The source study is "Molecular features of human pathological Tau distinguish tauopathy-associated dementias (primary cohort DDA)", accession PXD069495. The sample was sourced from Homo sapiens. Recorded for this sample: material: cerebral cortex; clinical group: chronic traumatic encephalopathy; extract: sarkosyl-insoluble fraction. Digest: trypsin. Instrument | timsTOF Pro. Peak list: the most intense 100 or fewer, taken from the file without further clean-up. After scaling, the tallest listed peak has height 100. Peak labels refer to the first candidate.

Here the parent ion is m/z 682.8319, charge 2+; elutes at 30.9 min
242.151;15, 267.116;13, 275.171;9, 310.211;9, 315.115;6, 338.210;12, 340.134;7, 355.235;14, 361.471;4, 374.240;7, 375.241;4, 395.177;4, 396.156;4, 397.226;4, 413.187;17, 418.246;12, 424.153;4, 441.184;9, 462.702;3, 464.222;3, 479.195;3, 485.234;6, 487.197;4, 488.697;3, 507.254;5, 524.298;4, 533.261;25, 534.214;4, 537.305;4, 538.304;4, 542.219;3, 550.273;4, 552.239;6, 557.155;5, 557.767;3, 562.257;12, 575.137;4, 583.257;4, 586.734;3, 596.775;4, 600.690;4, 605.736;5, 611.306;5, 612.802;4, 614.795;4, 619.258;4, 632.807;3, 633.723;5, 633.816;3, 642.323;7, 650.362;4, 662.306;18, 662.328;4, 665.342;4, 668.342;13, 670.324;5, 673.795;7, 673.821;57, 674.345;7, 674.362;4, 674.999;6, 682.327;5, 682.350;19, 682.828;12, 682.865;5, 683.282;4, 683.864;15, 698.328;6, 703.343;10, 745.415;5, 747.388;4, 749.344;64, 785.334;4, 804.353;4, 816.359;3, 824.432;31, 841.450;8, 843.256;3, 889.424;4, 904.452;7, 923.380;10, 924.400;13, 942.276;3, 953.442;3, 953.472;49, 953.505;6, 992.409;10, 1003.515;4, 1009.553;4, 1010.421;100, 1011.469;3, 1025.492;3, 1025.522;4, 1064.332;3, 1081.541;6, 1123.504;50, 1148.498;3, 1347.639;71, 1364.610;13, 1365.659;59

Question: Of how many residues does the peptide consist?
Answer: A total of 12 residues.

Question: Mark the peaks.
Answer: 418.25 is y4, 533.26 is y5, 662.31 is y6, 749.34 is y7, 923.38 is y8, 1010.42 is y9, 1123.50 is y10, 562.26 is y10++, 242.15 is b2, 355.24 is b3, 703.34 is b6, 992.41 is y9-H2O, 338.21 is b3-NH3, 673.82 is p-H2O++, 682.83 is p++

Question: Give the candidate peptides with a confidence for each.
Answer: QLISC(pam)SEDGSVR, 0.99

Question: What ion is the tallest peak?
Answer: The ion y9 gives the peak at m/z 1010.421; it corresponds to the last 9 residues (SCSEDGSVR), charge 1+.

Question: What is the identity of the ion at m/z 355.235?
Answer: m/z 355.235: b3, the first 3 residues (QLI), charge 1+.